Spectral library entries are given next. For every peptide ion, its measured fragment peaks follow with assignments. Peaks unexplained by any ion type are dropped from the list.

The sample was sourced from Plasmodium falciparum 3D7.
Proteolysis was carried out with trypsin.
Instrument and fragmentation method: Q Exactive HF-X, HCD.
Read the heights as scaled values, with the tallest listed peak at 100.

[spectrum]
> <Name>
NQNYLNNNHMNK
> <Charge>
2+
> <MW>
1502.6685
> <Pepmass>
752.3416
(110.0717 10) imm H
(129.1024 30) y1-H2O
(136.0757 25) imm Y
(147.1130 15) y1
(226.0824 60) b2-NH3
(243.1091 100) b2
(261.1562 32) y2
(340.1247 15) b3-NH3
(357.1516 30) b3
(392.1970 29) y3
(520.2164 24) b4
(529.2512 19) y4
(643.2955 11) y5
(743.8307 12) p-NH3^2+
(757.3461 20) y6
(854.3553 20) y7-NH3
(871.3821 43) y7
(967.4353 11) y8-NH3
(984.4641 42) y8
(1130.5023 12) y9-NH3
(1147.5211 29) y9
(1244.5634 16) y10-NH3
(1261.5690 33) y10
Reliability: 99%

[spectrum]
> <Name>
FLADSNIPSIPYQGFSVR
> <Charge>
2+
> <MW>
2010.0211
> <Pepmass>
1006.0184
(175.1205 2) y1
(202.0836 3) internal SN
(233.1655 8) a2
(261.1606 9) b2
(315.1669 4) internal SNI
(317.1118 2) internal DSN
(332.2000 2) b3
(361.2216 2) y3
(388.1500 3) internal ADSN
(430.1967 3) internal DSNI
(447.2280 4) b4
(565.3120 3) y5
(630.2886 4) b6-H2O
(631.2755 6) b6-NH3
(648.3008 7) b6
(733.3879 3) a7
(744.3633 4) b7-NH3
(761.3873 11) b7
(936.4622 2) y8-NH3
(953.4872 37) y8
(1066.5588 2) y9
(1153.5959 3) y10
(1233.6407 4) y11-NH3
(1250.6580 100) y11
(1363.7469 5) y12
(1477.7745 3) y13
(1564.8069 2) y14
Reliability: 99%

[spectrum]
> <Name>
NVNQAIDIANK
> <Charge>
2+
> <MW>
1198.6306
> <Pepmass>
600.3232
(84.0452 13) imm Q-NH3
(84.0816 41) imm K-NH3
(86.0972 57) imm L/I
(87.0560 10) a1
(88.0399 13) imm D
(129.1027 56) y1-H2O
(147.1132 34) y1
(186.1243 100) a2
(214.1190 32) b2
(243.1102 16) internal NQ
(261.1562 11) y2
(314.1475 7) internal NQA
(328.1610 8) b3
(332.1928 15) y3
(445.2768 9) y4
(560.3085 16) y5
(673.3984 23) y6
(744.4312 18) y7
(855.4680 6) y8-NH3
(872.4855 7) y8
(986.5253 25) y9
Reliability: 99%

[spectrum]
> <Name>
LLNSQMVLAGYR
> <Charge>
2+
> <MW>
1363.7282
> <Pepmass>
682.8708
(136.0761 100) imm Y
(199.1811 39) a2
(227.1762 21) b2
(466.2411 14) y4
(579.3269 19) y5
(678.4009 16) y6
(809.4368 22) y7
(937.4906 11) y8
(1024.5237 16) y9
(1138.5663 23) y10
Reliability: 99%